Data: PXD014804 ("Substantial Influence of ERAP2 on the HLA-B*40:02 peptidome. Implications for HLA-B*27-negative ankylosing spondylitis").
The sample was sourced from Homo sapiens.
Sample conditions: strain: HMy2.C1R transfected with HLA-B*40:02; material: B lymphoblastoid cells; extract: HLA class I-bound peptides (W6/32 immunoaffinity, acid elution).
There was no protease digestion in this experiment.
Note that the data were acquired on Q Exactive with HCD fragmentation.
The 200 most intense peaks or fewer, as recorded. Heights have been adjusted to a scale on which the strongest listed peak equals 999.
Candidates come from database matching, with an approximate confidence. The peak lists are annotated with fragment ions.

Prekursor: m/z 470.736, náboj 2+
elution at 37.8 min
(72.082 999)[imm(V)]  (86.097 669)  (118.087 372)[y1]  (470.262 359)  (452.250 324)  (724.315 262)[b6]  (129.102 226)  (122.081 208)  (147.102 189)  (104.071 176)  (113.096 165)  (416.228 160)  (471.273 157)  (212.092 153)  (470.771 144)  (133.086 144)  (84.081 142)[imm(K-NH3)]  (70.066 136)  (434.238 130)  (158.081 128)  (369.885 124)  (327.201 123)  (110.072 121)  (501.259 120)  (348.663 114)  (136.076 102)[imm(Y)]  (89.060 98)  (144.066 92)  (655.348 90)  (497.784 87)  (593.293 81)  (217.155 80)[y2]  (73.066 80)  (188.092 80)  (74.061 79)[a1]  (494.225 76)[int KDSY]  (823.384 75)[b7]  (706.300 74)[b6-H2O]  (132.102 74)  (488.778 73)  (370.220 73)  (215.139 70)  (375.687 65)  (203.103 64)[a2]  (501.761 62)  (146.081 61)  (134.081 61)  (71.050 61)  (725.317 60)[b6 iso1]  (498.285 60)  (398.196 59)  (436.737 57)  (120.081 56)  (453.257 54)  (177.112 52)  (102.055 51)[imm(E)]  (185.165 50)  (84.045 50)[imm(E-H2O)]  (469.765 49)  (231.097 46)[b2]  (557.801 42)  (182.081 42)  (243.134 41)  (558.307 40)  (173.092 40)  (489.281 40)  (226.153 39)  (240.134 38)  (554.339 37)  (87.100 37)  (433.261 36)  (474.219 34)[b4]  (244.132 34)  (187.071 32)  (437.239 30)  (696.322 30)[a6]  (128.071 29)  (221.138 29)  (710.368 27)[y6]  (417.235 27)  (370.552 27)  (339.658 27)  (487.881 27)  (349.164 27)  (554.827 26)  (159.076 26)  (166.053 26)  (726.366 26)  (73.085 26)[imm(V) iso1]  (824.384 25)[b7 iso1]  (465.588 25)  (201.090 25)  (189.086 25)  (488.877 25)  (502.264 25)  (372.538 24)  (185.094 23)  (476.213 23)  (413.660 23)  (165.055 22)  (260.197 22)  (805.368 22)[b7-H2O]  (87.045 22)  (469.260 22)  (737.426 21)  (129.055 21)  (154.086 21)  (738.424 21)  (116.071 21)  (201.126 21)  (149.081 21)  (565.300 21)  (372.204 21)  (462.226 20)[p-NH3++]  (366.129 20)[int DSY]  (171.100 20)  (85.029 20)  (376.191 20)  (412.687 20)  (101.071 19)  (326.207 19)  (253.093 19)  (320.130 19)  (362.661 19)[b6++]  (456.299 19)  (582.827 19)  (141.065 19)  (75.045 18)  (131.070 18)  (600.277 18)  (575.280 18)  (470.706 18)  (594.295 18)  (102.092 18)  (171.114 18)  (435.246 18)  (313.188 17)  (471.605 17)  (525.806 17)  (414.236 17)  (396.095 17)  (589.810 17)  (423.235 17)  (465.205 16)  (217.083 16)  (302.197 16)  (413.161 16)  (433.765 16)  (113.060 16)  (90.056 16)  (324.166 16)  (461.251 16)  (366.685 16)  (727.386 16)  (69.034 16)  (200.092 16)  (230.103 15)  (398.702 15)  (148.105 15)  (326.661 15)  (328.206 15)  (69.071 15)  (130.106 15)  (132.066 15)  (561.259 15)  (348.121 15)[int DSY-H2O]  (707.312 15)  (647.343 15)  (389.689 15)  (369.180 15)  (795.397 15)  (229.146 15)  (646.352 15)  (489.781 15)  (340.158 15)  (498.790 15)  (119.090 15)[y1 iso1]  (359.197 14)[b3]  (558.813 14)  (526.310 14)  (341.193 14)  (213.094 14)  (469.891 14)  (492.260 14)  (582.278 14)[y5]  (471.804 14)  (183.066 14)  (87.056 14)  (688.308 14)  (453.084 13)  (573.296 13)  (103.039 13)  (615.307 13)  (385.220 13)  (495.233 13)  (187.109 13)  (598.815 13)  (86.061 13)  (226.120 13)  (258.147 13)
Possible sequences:
#1 TEKDSYVV (0.98)
PTMs: none; Molecular formula: C41H65N9O16; Calculated mass: 939.4549 Da; Bond coverage: 5 of 7; Species: Homo sapiens; Measured neutral mass: 939.457 Da; Order not shown by the fragments: T1-E2, S5-Y6